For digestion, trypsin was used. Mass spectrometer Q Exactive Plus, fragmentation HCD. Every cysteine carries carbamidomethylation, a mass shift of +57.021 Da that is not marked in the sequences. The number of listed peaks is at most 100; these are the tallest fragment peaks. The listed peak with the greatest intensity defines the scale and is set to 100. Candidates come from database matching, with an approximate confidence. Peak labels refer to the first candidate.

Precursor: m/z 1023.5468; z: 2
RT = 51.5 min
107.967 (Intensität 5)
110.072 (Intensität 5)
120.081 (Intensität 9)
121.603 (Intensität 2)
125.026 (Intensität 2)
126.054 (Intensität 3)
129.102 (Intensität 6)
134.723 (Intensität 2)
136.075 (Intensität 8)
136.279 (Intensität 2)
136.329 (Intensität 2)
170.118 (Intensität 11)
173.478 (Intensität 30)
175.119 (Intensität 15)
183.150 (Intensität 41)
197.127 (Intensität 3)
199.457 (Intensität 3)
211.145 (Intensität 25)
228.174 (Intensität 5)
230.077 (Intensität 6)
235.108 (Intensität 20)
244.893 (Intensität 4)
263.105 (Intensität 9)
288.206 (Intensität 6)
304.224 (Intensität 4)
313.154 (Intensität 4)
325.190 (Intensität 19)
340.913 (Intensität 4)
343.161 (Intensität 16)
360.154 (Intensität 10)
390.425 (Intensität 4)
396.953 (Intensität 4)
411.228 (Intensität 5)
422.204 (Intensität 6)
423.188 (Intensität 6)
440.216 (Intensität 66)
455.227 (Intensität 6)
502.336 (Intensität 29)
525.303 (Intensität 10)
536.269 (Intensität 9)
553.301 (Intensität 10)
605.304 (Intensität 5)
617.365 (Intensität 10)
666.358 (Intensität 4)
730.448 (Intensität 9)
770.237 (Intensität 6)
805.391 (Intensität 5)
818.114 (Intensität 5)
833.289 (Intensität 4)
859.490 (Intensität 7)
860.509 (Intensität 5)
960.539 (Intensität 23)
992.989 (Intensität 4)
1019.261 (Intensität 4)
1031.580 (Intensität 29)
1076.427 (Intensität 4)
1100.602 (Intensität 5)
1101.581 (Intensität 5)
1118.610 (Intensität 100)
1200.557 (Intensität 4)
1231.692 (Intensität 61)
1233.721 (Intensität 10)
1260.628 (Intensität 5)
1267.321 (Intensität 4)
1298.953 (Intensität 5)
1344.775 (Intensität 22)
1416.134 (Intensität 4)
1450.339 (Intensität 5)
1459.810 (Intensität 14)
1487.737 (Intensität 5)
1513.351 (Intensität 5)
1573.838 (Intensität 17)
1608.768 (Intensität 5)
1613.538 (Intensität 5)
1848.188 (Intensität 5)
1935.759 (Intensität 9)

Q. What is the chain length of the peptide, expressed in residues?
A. Peptide length = 17 residues.

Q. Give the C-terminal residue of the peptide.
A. Arginine, R.

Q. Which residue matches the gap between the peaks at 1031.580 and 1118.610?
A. That is a gap of 87.030, so it matches serine (S) (residue mass 87.032).

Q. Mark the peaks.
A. 175.119 [y1] | 288.206 [y2] | 502.336 [y3] | 617.365 [y4] | 730.448 [y5] | 859.490 [y6] | 960.539 [y7] | 1031.580 [y8] | 1118.610 [y9] | 1231.692 [y10] | 1344.775 [y11] | 1459.810 [y12] | 1573.838 [y13] | 263.105 [b2] | 360.154 [b3] | 1100.602 [y9-H2O] | 1101.581 [y9-NH3] | 455.227 [b4-H2O] | 235.108 [a2] | 183.150 [int. PL-CO] | 211.145 [int. PL] | 230.077 [int. ND] | 325.190 [int. PLN] | 343.161 [int. LND] | 440.216 [int. PLND] | 553.301 [int. PLNDL] | 120.081 [imm(F)]

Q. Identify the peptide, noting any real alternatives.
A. DFPLNDLLSATELDK[hydroxyisobutyryl]IR (prob. 90%)